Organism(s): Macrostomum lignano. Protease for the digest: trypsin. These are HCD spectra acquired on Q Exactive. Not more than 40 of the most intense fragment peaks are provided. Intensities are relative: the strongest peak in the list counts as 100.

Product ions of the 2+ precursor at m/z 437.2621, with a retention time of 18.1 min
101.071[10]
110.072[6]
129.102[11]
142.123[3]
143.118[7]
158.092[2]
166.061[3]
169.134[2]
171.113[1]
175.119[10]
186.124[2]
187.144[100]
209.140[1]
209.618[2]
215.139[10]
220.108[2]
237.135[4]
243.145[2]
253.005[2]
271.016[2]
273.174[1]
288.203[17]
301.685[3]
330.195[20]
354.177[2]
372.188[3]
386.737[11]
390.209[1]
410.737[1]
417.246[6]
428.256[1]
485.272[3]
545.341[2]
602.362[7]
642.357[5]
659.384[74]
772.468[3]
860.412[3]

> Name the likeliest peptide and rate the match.
* TLGGKEIR: 99%

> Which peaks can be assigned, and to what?
187.144 a2
659.384 y6
330.195 y6^2
288.203 y2
386.737 y7^2
175.119 y1
215.139 b2
602.362 y5
143.118 int. LG-CO
417.246 y3
642.357 y6-NH3
372.188 int. GGKE
301.685 y5^2
772.468 y7
545.341 y4
243.145 int. GGK
186.124 int. GK
158.092 y1-NH3
171.113 int. LG
428.256 precursor-H2O^2
273.174 y4^2